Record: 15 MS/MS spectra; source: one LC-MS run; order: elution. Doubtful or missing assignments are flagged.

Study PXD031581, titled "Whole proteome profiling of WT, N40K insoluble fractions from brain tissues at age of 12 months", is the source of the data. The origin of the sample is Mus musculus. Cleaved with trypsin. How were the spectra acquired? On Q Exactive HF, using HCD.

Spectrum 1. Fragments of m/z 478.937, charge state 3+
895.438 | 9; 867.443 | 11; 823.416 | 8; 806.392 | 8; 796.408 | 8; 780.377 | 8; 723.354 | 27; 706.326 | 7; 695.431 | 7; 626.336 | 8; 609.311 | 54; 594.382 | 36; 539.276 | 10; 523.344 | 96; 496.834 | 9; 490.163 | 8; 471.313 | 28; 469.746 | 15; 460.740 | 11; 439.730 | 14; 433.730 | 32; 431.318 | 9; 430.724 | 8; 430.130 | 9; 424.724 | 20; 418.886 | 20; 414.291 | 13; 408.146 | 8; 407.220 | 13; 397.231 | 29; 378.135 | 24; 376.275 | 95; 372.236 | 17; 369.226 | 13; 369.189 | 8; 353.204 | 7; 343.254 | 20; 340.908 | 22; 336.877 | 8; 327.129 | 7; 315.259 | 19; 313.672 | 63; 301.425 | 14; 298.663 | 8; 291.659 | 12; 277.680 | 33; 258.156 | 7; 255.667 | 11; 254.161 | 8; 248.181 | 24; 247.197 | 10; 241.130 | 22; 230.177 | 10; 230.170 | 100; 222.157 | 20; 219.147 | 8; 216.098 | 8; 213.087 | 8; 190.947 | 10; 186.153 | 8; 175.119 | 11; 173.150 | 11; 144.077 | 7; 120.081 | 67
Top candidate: TRRPDNTAFK[TMT6plex], firm
Chemical formula: C59[13C]4H104N19[15N]O18 | Monoisotopic mass: 1433.7942 Da | Protein match: Cell cycle control protein 50A (Tmem30a, Q8VEK0) | Species: Mus musculus | Order not fixed by the main ion series: T1-R2, R3-D5
Annotation: y1 = 376.275, y2 = 523.344, y3 = 594.382, y4 = 695.431, b2 = 258.156, b5 = 626.336, b5 2+ = 313.672, b2-NH3 = 241.130, b3-NH3 = 397.231, b5-NH3 = 609.311, b6-NH3 = 723.354, b7-H2O = 823.416, b8-NH3 = 895.438, PD internal = 213.087, NT internal = 216.098, RP internal = 254.161, PDN internal = 327.129, RPD internal = 369.189, imm F = 120.081, tag ion = 230.170

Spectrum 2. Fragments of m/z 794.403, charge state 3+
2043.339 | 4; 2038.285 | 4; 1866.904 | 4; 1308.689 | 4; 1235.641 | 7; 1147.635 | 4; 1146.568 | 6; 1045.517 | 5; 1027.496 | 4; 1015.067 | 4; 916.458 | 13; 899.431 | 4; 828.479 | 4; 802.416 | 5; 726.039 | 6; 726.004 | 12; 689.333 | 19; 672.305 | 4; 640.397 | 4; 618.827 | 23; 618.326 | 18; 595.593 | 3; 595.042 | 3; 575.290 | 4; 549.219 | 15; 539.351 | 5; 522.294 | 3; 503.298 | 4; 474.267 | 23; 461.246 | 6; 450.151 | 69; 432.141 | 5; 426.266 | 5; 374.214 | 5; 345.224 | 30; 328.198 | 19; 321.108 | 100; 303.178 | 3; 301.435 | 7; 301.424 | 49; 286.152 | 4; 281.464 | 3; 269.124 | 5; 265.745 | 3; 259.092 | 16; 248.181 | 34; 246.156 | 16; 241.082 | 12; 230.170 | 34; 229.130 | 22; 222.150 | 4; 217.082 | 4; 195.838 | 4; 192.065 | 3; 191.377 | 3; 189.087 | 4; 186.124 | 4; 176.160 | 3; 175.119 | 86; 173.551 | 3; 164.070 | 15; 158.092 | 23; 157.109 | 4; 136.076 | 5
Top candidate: [TMT6plex]-GRLTSTSTSDTQ[Deamidated]NINNSAQR, good
Chemical formula: C91[13C]4H162N31[15N]O39 | Monoisotopic mass: 2380.1781 Da | Protein match: Fibroblast growth factor receptor substrate 2 (Frs2, Q8C180) | Species: Mus musculus | Order not fixed by the main ion series: G1-R2, L3-D10, T11-Q12
Annotation: y1 = 175.119, y2 = 303.178, y3 = 374.214, y4 = 461.246, y5 = 575.290, y6 = 689.333, y7 = 802.416, y8 = 916.458, b2 2+ = 222.150, b10 = 1235.641, b10 2+ = 618.326, y1-H2O = 157.109, y1-NH3 = 158.092, y2-NH3 = 286.152, y6-NH3 = 672.305, y8-NH3 = 899.431, y9-H2O = 1027.496, b2-NH3 = 426.266, b3-NH3 = 539.351, b4-NH3 = 640.397, b6-NH3 = 828.479, tag ion = 230.170, b10 2+ M+1 = 618.827

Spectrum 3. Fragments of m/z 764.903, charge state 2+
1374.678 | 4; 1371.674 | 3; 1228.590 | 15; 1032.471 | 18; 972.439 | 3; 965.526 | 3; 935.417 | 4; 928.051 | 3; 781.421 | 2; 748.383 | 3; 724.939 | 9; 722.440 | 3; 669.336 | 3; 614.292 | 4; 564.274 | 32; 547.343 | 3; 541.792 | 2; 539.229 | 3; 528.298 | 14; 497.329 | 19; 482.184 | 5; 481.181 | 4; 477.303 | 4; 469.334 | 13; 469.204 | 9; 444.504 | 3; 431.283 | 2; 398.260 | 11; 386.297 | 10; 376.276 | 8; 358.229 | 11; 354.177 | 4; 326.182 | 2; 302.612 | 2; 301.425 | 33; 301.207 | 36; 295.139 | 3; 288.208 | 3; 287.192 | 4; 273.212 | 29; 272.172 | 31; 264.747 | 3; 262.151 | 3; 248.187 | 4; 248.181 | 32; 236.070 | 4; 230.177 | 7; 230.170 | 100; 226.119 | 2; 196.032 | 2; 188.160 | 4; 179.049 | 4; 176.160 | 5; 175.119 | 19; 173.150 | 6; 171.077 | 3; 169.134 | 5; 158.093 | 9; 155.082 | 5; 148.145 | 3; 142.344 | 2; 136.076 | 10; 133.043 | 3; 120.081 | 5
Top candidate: [TMT6plex]-APVPGAQN[Deamidated]SSQSR, good; or [TMT6plex]-APVPGAQ[Deamidated]NSSQSR, speculative
These differ only in where the modification sits.
Chemical formula: C60[13C]4H106N19[15N]O23 | Monoisotopic mass: 1527.7844 Da | Protein match: Stomatin-like protein 2, mitochondrial (Stoml2, Q99JB2) | Species: Mus musculus | Order not fixed by the main ion series: G5-A6, Q7-N8, S9-Q11
Annotation under the best match: y1 = 175.119, y2 = 262.151, y5 = 564.274, y9 = 935.417, y10 = 1032.471, y12 = 1228.590, b1 = 301.207, b2 = 398.260, b3 = 497.329, b6 = 722.440, b8 = 965.526, y1-NH3 = 158.093, a1 = 273.212, a3 = 469.334, PGA internal = 226.119, PGAQ internal = 354.177, PGAQN[Deamidated] internal = 469.204, tag ion = 230.170

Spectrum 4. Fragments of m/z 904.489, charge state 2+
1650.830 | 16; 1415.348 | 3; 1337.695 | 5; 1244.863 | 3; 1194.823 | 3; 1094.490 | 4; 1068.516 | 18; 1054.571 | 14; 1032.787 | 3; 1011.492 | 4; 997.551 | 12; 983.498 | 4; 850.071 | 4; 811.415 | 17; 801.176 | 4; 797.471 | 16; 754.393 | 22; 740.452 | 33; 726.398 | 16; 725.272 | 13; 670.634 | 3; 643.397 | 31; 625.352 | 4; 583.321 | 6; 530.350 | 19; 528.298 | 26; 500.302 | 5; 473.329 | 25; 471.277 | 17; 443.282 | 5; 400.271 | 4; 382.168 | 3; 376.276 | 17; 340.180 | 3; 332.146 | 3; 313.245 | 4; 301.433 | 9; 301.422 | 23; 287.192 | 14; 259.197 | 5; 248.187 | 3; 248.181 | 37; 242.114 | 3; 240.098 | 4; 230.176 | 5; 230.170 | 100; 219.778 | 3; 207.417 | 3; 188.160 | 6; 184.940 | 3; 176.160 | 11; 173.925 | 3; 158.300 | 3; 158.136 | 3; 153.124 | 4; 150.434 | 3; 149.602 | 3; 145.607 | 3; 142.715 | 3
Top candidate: [TMT6plex]-GTPGEPGADGPP[Oxidation]GPK[TMT6plex], fair
Annotation: y1 = 376.276, y2 = 473.329, y3 = 530.350, y4 = 643.397, y5 = 740.452, y6 = 797.471, b1 = 287.192, b9 = 1011.492, b10 = 1068.516, a1 = 259.197, a9 = 983.498, tag ion = 230.170

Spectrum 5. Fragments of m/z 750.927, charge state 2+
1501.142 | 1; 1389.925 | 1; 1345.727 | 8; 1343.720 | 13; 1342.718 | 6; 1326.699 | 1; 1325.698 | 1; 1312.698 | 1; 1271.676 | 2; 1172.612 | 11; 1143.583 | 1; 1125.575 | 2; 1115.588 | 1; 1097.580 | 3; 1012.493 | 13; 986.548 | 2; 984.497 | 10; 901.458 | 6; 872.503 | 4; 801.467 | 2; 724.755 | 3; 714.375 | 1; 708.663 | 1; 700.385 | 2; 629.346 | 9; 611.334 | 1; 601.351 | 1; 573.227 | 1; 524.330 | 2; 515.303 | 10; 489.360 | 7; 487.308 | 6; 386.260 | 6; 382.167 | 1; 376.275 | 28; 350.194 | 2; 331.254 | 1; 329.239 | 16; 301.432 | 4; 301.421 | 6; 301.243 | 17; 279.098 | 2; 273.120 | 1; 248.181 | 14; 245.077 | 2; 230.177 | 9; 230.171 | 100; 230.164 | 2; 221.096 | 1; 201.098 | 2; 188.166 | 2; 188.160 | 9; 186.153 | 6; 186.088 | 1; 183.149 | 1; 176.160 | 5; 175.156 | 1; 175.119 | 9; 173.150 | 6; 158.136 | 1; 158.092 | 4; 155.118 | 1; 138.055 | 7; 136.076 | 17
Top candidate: [TMT6plex]-VGENAD[Dehydrated]SQIK[TMT6plex], fair; or [TMT6plex]-VGENADS[Dehydrated]QIK[TMT6plex], speculative
These differ only in where the modification sits.
Annotation under the best match: y1 = 376.275, y2 = 489.360, y5 = 801.467, y6 = 872.503, y7 = 986.548, y8 = 1115.588, y9 = 1172.612, b1 = 329.239, b2 = 386.260, b3 = 515.303, b4 = 629.346, b5 = 700.385, b8 = 1012.493, b9 = 1125.575, y8-H2O = 1097.580, b4-H2O = 611.334, a1 = 301.243, a3 = 487.308, a4 = 601.351, a8 = 984.497, tag ion = 230.171

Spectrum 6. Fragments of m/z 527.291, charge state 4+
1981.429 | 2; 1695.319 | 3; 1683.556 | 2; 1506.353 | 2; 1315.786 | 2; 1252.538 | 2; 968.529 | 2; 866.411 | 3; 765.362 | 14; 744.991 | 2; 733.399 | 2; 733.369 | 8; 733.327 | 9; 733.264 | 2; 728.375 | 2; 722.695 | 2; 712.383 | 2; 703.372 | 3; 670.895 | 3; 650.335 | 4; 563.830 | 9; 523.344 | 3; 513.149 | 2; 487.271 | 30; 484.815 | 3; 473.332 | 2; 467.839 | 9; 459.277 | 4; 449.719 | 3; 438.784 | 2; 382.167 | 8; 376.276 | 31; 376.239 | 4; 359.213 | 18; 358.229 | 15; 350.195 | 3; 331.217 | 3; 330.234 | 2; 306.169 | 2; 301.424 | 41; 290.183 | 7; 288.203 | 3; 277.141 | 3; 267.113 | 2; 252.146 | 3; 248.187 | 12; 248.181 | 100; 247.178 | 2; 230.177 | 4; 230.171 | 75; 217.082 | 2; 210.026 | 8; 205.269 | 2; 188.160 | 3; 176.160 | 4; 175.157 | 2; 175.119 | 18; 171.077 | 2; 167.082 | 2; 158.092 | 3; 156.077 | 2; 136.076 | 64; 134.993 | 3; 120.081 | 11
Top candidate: [TMT6plex]-EQYDTIHRLETNK[TMT6plex] isolated at M+1, firm
Chemical formula: C86[13C]8H151N23[15N]2O29 | Monoisotopic mass: 2104.1319 Da | Order not fixed by the main ion series: H7-N12
Annotation: y1 = 376.276, y7 2+ = 563.830, y9 2+ = 670.895, b1 = 359.213, b2 = 487.271, b3 = 650.335, b4 = 765.362, b5 = 866.411, a1 = 331.217, a2 = 459.277, imm Y = 136.076, tag ion = 230.171

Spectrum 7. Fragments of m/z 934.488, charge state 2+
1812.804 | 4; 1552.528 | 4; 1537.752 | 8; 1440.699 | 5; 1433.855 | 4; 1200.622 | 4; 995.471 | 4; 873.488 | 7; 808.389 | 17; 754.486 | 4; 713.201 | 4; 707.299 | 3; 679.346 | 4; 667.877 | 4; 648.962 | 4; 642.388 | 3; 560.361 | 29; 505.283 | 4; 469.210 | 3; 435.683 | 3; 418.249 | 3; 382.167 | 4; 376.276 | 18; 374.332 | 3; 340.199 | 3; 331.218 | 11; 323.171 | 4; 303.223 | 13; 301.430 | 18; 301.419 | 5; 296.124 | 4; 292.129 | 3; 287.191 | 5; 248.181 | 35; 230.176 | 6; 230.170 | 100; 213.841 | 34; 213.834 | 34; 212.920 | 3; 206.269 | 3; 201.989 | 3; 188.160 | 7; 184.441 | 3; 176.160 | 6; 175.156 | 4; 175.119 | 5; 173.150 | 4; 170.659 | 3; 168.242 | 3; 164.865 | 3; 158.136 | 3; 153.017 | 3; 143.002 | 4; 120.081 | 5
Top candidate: [TMT6plex]-TSSSSEWPSEPSK[TMT6plex] isolated at M+1, good
Chemical formula: C75[13C]8H129N17[15N]2O29 | Monoisotopic mass: 1865.9413 Da | Protein match: Rho guanine nucleotide exchange factor TIAM2 (Tiam2, Q6ZPF3) | Species: Mus musculus | Order not fixed by the main ion series: P8-E10, P11-S12
Annotation: y1 = 376.276, y3 = 560.361, y6 = 873.488, b1 = 331.218, b2 = 418.249, b3 = 505.283, b5 = 679.346, b6 = 808.389, a1 = 303.223, tag ion = 230.170

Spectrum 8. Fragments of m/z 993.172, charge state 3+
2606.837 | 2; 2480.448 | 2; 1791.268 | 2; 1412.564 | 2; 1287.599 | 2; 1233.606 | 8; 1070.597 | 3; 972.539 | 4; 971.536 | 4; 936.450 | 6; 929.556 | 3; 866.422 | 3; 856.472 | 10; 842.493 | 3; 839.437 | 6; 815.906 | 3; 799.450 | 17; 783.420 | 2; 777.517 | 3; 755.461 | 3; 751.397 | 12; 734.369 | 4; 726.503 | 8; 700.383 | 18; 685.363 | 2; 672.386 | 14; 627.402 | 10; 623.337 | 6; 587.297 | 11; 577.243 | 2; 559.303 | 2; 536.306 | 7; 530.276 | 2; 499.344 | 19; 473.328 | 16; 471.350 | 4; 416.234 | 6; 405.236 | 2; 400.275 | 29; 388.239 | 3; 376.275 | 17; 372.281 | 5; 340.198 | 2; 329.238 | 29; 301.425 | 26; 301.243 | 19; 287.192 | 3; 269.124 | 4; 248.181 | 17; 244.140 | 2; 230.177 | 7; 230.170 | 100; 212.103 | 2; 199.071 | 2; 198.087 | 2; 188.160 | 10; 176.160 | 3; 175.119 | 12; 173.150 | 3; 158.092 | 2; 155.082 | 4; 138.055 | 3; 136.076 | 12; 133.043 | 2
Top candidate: [TMT6plex]-VAVQQSEVC[Carbamidomethyl]EDRIPGNVDQSC[Carbamidomethyl]K[TMT6plex] isolated at M+1, firm
Chemical formula: C117[13C]8H208N34[15N]2O43S2 | Monoisotopic mass: 2975.4847 Da | Protein match: Serine/threonine-protein kinase Nek1 (Nek1, P51954) | Species: Mus musculus | Order not fixed by the main ion series: C9-R12, P14-V17
Annotation: y1 = 376.275, y2 = 536.306, y3 = 623.337, y4 = 751.397, y5 = 866.422, y9 = 1233.606, b1 = 329.238, b2 = 400.275, b3 = 499.344, b4 = 627.402, b5 = 755.461, b6 = 842.493, b7 = 971.536, b8 = 1070.597, b12 2+ = 815.906, y4-NH3 = 734.369, a1 = 301.243, a2 = 372.281, a3 = 471.350, PGN internal = 269.124, imm C(cam) = 133.043, tag ion = 230.170, b7 M+1 = 972.539

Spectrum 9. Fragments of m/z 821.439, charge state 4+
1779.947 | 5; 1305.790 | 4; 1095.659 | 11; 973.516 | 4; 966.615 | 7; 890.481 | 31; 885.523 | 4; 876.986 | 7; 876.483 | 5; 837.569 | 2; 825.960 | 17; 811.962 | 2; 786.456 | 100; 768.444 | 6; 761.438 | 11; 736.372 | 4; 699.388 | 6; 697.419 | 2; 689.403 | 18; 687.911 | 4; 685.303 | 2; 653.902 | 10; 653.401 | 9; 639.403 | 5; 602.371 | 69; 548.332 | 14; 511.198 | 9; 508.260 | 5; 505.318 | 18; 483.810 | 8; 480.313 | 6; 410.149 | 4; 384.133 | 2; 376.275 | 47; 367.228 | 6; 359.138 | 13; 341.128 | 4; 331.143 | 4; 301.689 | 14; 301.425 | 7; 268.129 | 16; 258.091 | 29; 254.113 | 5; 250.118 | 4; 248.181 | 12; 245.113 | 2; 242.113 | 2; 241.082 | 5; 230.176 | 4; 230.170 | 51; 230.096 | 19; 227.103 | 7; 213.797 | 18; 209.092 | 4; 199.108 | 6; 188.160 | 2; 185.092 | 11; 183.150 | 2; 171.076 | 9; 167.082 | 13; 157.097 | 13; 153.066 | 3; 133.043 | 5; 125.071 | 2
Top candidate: [TMT6plex]-HIK[TMT6plex]EEPLSEEEPC[Carbamidomethyl]TSTAVPSPEK[TMT6plex] isolated at M+1, firm
Chemical formula: C134[13C]12H236N31[15N]3O48S | Monoisotopic mass: 3280.7106 Da | Protein match: Nucleolar protein 58 (Nop58, Q6DFW4) | Species: Mus musculus | Order not fixed by the main ion series: P6-L7, S8-E9, P12-A17
Annotation: y1 = 376.275, y2 = 505.318, y3 = 602.371, y3 2+ = 301.689, y4 = 689.403, y5 = 786.456, y6 = 885.523, b1 = 367.228, b2 = 480.313, b3 = 837.569, b4 = 966.615, b4 2+ = 483.810, b5 = 1095.659, b5 2+ = 548.332, b7 = 1305.790, b7 2+ = 653.401, b9 2+ = 761.438, b10 2+ = 825.960, b11 = 1779.947, b11 2+ = 890.481, y5-H2O = 768.444, b8-H2O 2+ = 687.911, PS-CO internal = 157.097, PS-H2O internal = 167.082, PS internal = 185.092, EP-CO internal = 199.108, EP-H2O internal = 209.092, EP internal = 227.103, PC[Carbamidomethyl]-CO internal = 230.096, PC[Carbamidomethyl] internal = 258.091, PC[Carbamidomethyl]T-H2O internal = 341.128, PC[Carbamidomethyl]T internal = 359.138, PLSEEE internal = 685.303, imm C(cam) = 133.043, tag ion = 230.170, b7 2+ M+1 = 653.902

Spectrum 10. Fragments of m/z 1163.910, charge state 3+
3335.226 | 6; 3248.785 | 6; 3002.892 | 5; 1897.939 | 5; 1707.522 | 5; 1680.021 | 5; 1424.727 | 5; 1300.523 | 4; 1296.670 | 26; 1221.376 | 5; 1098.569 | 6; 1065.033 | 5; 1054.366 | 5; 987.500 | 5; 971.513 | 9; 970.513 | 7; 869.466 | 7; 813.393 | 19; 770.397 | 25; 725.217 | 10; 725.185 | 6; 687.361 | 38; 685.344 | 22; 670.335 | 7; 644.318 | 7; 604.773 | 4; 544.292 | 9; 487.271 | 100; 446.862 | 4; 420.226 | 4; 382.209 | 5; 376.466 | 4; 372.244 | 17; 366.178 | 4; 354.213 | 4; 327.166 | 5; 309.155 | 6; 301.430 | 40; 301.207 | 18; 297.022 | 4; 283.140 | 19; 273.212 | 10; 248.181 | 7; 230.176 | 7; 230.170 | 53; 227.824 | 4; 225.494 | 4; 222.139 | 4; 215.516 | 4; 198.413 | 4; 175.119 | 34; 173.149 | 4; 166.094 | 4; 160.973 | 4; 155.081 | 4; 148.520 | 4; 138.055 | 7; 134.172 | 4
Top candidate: [TMT6plex]-AADGPGDRFIIGESQAGEQPTQTVM[Oxidation]PGQVMR isolated at M+1, fair; or [TMT6plex]-AADGPGDRFIIGESQAGEQP[Oxidation]TQTVMPGQVMR isolated at M+1, speculative
These differ only in where the modification sits.
Protein match: Gephyrin (Gphn, Q8BUV3) | Species: Mus musculus
Annotation under the best match: y1 = 175.119, y6 = 687.361, b1 = 301.207, b2 = 372.244, b3 = 487.271, b4 = 544.292, b7 = 813.393, b19 2+ = 1065.033, y6-NH3 = 670.335, y7-CH4SO = 770.397, y8-CH4SO = 869.466, y9-CH4SO = 970.513, y10-CH4SO = 1098.569, y12-CH4SO = 1296.670, y13-CH4SO = 1424.727, a1 = 273.212, PGQ internal = 283.140, QPT-H2O internal = 309.155, QPT internal = 327.166, PGQV internal = 382.209, tag ion = 230.170, y9-CH4SO M+1 = 971.513

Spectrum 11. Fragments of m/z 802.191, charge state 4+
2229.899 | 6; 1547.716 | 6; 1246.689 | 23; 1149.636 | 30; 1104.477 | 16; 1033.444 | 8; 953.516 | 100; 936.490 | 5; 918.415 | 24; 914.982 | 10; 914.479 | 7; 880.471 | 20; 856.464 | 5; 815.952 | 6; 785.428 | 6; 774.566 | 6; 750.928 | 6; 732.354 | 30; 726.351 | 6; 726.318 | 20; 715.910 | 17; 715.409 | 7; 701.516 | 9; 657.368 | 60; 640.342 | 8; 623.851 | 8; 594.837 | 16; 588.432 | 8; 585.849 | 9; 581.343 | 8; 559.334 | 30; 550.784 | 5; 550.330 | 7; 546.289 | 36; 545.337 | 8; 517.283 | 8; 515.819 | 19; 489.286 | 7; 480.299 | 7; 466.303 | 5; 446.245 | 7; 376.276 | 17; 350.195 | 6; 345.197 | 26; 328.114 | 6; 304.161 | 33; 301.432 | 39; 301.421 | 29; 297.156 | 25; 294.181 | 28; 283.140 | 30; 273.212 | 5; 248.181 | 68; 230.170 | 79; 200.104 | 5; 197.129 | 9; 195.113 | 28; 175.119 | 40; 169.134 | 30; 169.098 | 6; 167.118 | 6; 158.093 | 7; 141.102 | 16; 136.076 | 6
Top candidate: [TMT6plex]-DTAPARPLHLQAEESLPPVPAQPGQLSR isolated at M+1, good
Chemical formula: C138[13C]4H231N40[15N]O43 | Monoisotopic mass: 3203.7254 Da | Protein match: Pleckstrin homology domain-containing family O member 1 (Plekho1, Q9JIY0) | Species: Mus musculus | Order not fixed by the main ion series: P4-H9, L10-Q11, E13-L16, P18-V19, P23-S27
Annotation: y1 = 175.119, y6 = 657.368, y7 = 785.428, y8 = 856.464, y9 = 953.516, y11 = 1149.636, y12 = 1246.689, y12 2+ = 623.851, b1 = 345.197, b2 = 446.245, b3 = 517.283, b9 2+ = 594.837, b11 2+ = 715.409, b12 2+ = 750.928, y1-NH3 = 158.093, y6-NH3 = 640.342, y9-NH3 = 936.490, b15-H2O 2+ = 914.479, b15-NH3 2+ = 914.982, a3 = 489.286, QPG internal = 283.140, PPV internal = 294.181, PAQ internal = 297.156, tag ion = 230.170, b11 2+ M+1 = 715.910

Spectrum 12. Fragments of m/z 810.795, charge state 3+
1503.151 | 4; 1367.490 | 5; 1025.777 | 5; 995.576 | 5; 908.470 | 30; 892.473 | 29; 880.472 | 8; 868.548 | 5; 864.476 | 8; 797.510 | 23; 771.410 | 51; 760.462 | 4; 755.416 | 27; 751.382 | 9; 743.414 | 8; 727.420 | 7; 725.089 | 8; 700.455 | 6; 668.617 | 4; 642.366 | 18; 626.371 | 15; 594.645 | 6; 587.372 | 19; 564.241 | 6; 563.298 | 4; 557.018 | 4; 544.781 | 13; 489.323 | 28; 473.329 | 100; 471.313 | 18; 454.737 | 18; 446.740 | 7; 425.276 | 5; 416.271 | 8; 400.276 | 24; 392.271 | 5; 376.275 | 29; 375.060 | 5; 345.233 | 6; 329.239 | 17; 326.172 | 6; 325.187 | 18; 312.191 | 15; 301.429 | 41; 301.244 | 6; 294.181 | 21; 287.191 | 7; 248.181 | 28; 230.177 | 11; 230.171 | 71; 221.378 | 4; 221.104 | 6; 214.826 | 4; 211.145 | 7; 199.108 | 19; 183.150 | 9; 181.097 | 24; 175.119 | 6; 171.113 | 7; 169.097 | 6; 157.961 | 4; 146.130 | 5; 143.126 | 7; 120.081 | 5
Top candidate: [TMT6plex]-VAP[Oxidation]EEHPTLLTEAPLNPK[TMT6plex], tentative; or [TMT6plex]-VAPEEHP[Oxidation]TLLTEAPLNPK[TMT6plex], speculative
These differ only in where the modification sits.
Annotation under the best match: y1 = 376.275, y2 = 473.329, y3 = 587.372, y4 = 700.455, y5 = 797.510, y6 = 868.548, b1 = 329.239, b2 = 400.276, b4 = 642.366, b5 = 771.410, b6 = 908.470, b6 2+ = 454.737, b8-H2O 2+ = 544.781, a1 = 301.244, a5 = 743.414, a6 = 880.472, PTL-H2O internal = 294.181, PTL internal = 312.191, PLN internal = 325.187, PTLL internal = 425.276, tag ion = 230.171

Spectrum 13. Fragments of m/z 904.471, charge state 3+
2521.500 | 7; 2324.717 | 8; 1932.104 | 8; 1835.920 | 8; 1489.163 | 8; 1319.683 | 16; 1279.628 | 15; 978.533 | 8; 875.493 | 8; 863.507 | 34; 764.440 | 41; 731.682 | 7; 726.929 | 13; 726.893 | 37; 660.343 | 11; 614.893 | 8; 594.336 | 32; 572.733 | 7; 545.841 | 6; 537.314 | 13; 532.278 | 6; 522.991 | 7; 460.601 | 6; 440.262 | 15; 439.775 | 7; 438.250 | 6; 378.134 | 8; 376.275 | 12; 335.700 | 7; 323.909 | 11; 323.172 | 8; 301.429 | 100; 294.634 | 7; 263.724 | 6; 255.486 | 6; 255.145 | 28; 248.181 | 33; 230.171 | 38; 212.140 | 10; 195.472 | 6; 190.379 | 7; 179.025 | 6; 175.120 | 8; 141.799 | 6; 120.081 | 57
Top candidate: [TMT6plex]-RN[Deamidated]SPAFLSTDLGDEDVGLGPPAPR, good
Chemical formula: C115[13C]4H188N31[15N]O40 | Monoisotopic mass: 2710.3765 Da | Protein match: SH3 and multiple ankyrin repeat domains protein 2 (Shank2, Q80Z38) | Species: Mus musculus | Order not fixed by the main ion series: R1-D10, G12-E14, G17-L18, P21-P23
Annotation: y1 = 175.120, y4 = 440.262, y5 = 537.314, y6 = 594.336, y8 = 764.440, y9 = 863.507, y10 = 978.533, y13 = 1279.628, b10 = 1319.683, b10 2+ = 660.343, y2-NH3 = 255.145, GPPA internal = 323.172, imm F = 120.081, tag ion = 230.171

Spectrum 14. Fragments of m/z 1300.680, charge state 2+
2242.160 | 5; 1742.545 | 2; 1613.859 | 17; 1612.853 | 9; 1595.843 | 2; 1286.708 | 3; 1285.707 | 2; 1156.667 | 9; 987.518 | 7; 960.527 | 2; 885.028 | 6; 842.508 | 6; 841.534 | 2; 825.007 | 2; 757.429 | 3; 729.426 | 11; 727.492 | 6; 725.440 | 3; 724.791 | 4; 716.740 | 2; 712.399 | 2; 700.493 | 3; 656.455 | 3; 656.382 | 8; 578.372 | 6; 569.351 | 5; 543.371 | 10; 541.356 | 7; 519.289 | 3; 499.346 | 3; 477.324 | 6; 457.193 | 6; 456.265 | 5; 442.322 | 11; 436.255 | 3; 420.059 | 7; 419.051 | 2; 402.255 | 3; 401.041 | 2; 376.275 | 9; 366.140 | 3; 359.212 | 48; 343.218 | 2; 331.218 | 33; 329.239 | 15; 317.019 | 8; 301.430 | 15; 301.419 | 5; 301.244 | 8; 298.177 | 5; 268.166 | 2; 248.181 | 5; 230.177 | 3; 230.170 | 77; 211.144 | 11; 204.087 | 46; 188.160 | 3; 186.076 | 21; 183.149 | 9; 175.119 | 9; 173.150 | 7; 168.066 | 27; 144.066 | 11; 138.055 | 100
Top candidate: [TMT6plex]-EPLSTTEPTEEGSGILPLGSVTR isolated at M+1, good
Chemical formula: C109[13C]4H188N27[15N]O41 | Monoisotopic mass: 2598.3591 Da | Protein match: Myosin phosphatase Rho-interacting protein (Mprip, Q5SWZ5) | Species: Mus musculus | Order not fixed by the main ion series: T6-E7, P8-E10, G12-I15, P17-L18, G19-T22
Annotation: y1 = 175.119, y5 = 519.289, y7 = 729.426, y8 = 842.508, y12 = 1156.667, y13 = 1285.707, y16 = 1612.853, b1 = 359.212, b2 = 456.265, b3 = 569.351, b4 = 656.382, b5 = 757.429, b7 = 987.518, y7-NH3 = 712.399, a1 = 331.218, a3 = 541.356, PLG internal = 268.166, PLS internal = 298.177, EPTE internal = 457.193, tag ion = 230.170, y13 M+1 = 1286.708, y16 M+1 = 1613.859

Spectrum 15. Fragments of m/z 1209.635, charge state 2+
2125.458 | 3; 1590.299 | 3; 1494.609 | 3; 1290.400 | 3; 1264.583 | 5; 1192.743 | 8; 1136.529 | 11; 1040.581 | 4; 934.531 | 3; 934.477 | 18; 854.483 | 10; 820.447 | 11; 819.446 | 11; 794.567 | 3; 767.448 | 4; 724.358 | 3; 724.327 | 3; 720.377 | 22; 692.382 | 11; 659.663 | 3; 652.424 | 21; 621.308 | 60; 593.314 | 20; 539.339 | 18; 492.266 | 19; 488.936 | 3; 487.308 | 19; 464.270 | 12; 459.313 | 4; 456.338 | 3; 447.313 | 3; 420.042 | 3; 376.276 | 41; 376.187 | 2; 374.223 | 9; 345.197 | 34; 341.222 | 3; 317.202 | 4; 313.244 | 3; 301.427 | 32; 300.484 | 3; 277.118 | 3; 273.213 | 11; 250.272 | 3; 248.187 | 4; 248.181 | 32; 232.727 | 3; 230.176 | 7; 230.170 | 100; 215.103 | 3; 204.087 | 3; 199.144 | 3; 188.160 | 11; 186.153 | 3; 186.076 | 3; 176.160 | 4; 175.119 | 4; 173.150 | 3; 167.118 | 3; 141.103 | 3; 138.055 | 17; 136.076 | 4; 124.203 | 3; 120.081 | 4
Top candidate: [TMT6plex]-DFEVVDSDQISVSDLYK[TMT6plex] isolated at M+1, firm
Chemical formula: C102[13C]8H171N21[15N]2O37 | Monoisotopic mass: 2416.2415 Da | Protein match: Dedicator of cytokinesis protein 3 (Dock3, Q8CIQ7) | Species: Mus musculus | Order not fixed by the main ion series: S7-D8, S11-V12
Annotation: y1 = 376.276, y2 = 539.339, y3 = 652.424, y4 = 767.448, y5 = 854.483, y7 = 1040.581, b1 = 345.197, b2 = 492.266, b3 = 621.308, b4 = 720.377, b5 = 819.446, b6 = 934.477, b8 = 1136.529, b9 = 1264.583, a1 = 317.202, a2 = 464.270, a3 = 593.314, a4 = 692.382, VV internal = 199.144, VD internal = 215.103, FE internal = 277.118, FEV internal = 376.187, imm F = 120.081, imm Y = 136.076, tag ion = 230.170, b5 M+1 = 820.447